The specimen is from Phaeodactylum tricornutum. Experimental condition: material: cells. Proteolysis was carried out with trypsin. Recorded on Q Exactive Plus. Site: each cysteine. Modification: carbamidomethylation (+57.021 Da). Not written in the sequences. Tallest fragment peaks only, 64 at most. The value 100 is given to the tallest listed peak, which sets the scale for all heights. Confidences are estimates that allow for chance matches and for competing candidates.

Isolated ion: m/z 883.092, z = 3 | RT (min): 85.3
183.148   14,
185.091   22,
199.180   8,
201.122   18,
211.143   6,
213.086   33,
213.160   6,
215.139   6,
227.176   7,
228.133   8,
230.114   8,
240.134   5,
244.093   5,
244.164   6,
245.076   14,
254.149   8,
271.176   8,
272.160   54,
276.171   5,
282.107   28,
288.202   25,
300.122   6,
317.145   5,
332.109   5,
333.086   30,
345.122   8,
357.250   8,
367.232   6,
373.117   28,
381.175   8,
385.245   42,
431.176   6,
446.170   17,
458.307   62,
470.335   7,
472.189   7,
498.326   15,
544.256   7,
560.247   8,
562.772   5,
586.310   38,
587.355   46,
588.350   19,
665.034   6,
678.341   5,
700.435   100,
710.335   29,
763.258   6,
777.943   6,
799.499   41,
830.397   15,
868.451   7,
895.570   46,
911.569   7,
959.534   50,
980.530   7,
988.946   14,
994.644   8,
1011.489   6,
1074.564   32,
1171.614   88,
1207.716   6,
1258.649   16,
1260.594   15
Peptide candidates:
* TGILICGDLSDDESPDCVLEGILR | 99%
Bond coverage: 14 of 23
Source protein: DUF305 domain-containing protein (PTTT1_LOCUS18377, A0A8J9T428)
Position in protein: 122-145
Taxon: Phaeodactylum tricornutum
Precursor neutral mass: 2646.254 Da
Order not fixed by the main ion series: T1-I3, C6-D8, L9-D12, G21-I22, L23-R24
Peaks accounted for:
* 700.435 = y6
* 1171.614 = y10
* 458.307 = y4
* 272.160 = b3
* 959.534 = y8
* 587.355 = y5
* 385.245 = b4
* 799.499 = y7
* 586.310 = y10++
* 213.086 = PD internal
* 1074.564 = y9
* 333.086 = CGD internal
* 373.117 = PDC internal
* 288.202 = y2
* 185.091 = SP internal
* 201.122 = LS internal
* 446.170 = ICGD internal
* 1258.649 = y11
* 1260.594 = b12
* 830.397 = b8
* 498.326 = b5
* 245.076 = DE internal
* 357.250 = a4
* 199.180 = IL-CO internal
* 271.176 = y2-NH3
* 254.149 = b3-H2O
* 227.176 = IL internal
* 472.189 = PDCV internal
* 470.335 = a5
* 367.232 = b4-H2O
* 213.160 = VL internal
* 431.176 = DLSD internal
* 244.164 = a3
* 332.109 = DES internal